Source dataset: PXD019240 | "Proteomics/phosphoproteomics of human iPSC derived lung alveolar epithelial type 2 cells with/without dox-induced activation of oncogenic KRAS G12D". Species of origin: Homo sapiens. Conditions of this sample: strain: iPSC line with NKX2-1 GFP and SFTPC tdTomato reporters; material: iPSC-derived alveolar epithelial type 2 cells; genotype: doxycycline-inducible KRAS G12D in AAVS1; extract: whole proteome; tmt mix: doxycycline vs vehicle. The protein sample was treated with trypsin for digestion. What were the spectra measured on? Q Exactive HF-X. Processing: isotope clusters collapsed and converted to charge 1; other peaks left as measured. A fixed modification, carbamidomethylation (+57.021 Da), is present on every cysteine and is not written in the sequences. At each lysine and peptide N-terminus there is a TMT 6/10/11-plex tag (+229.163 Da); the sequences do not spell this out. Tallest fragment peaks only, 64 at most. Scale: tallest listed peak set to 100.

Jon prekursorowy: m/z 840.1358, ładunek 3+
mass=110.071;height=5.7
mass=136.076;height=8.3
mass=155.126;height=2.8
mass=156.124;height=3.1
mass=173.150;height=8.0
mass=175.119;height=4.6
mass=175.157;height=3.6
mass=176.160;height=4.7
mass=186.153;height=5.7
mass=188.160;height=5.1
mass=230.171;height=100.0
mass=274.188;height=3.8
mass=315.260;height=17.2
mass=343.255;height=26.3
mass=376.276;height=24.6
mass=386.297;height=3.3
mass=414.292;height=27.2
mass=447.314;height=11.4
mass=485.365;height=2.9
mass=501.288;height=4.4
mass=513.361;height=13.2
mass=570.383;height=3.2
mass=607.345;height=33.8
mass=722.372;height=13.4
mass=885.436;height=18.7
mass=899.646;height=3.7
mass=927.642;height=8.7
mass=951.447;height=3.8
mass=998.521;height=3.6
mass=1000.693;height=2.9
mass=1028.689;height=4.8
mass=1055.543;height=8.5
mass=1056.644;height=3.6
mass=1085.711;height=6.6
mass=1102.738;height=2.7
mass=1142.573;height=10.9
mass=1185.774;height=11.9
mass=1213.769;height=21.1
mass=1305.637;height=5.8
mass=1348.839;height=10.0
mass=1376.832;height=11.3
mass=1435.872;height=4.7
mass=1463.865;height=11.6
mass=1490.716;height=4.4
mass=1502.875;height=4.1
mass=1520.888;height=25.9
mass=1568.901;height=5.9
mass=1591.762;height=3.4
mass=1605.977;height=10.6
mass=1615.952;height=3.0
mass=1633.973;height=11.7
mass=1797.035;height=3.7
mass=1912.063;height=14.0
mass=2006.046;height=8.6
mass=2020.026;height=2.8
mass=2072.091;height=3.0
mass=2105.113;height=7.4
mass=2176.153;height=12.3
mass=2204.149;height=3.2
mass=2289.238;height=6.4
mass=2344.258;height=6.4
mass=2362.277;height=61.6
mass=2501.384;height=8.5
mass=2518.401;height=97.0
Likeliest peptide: LAVGKTGQYSGIYDCAK
Conf.: very strong
Formula: C104[13C]12H187N24[15N]3O32S; Monoisotopic mass: 2517.3870 Da; Error: -0.6 ppm; Bond coverage: 16 of 16; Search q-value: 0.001; Taxon: Homo sapiens; Neutral mass: 2517.386 Da; Residues the ladder does not order: none
Matched peaks:
immonium Y 136.08
whole tag 230.17
a1 315.26
b1 343.26
y1 376.28
a2 386.30
b2 414.29
y2 447.31
a3 485.37
b3 513.36
b4 570.38
y3 607.35
y4 722.37
y5 885.44
a5 899.65
b5 927.64
y6 998.52
a6 1000.69
b6 1028.69
y7 1055.54
b7 1085.71
y8 1142.57
a8 1185.77
b8 1213.77
y9 1305.64
a9 1348.84
b9 1376.83
a10 1435.87
b10 1463.87
y11 1490.72
b11-H2O 1502.88
b11 1520.89
y12 1591.76
a12 1605.98
b12-H2O 1615.95
b12 1633.97
b13 1797.04
b14 1912.06
y14 2006.05
b15 2072.09
y15 2105.11
y16 2176.15
p 2518.40